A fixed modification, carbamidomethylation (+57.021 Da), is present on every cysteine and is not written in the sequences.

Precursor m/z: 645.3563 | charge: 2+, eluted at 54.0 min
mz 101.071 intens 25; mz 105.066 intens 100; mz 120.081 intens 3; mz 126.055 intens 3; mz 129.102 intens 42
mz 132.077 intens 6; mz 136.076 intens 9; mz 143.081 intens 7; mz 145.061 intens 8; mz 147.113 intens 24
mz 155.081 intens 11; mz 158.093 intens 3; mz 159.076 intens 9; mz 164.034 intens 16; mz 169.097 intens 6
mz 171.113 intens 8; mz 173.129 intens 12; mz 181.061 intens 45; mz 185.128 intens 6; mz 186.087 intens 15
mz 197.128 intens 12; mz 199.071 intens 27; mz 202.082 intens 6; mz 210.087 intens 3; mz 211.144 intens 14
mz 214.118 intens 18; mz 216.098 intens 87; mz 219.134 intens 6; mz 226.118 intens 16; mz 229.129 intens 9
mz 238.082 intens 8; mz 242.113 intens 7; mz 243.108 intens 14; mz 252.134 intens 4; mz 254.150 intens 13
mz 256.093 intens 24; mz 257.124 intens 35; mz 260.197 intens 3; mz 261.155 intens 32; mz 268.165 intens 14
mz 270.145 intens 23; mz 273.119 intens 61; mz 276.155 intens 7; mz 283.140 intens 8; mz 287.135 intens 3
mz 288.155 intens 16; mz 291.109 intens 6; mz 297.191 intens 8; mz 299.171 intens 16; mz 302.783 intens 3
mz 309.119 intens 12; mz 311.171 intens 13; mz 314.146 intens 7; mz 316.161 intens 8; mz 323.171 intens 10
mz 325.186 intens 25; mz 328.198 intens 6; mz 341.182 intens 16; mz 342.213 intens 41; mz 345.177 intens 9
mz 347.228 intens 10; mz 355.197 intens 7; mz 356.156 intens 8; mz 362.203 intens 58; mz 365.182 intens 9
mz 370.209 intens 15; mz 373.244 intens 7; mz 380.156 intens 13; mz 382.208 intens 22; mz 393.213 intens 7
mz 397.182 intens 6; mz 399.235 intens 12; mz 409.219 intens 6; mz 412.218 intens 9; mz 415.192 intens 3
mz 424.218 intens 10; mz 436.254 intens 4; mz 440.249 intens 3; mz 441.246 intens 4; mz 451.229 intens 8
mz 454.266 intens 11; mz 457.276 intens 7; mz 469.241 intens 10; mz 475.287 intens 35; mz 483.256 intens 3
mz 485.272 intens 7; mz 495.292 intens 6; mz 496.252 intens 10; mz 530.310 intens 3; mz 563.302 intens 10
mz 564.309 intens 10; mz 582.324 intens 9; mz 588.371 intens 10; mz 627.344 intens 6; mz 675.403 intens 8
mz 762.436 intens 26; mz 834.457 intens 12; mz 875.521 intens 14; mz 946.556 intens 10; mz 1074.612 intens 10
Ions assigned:
mz,ion
101.071,imm. Q
129.102,y1-H2O
147.113,y1
199.071,b2-NH3
216.098,b2
256.093,b3-NH3
257.124,int(QGA)
261.155,y2
270.145,int(LSS-H2O)
273.119,b3
288.155,int(LSS)
345.177,y3-NH3
362.203,y3
397.182,b5-H2O
415.192,b5
457.276,y4-H2O
475.287,y4
588.371,y5
675.403,y6
762.436,y7
875.521,y8
946.556,y9
1074.612,y11
Leading candidate: SQGAALSSIITNK
Chance of being right: 99%
Elemental formula: C54H96N16O20; Mass error: -0.5 ppm; Share of listed intensity explained: 41%; Backbone bonds with an ion: 11 of 12; From protein: Family of serine hydrolases 1 (FSH1, P38777); Peptide ends: one end was not made by the enzyme

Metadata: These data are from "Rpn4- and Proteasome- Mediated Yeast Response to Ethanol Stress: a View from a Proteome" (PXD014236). Organism of origin: Saccharomyces cerevisiae. Experimental condition: medium: YPD. Proteolysis was carried out with trypsin. Instrument used: Q Exactive HF.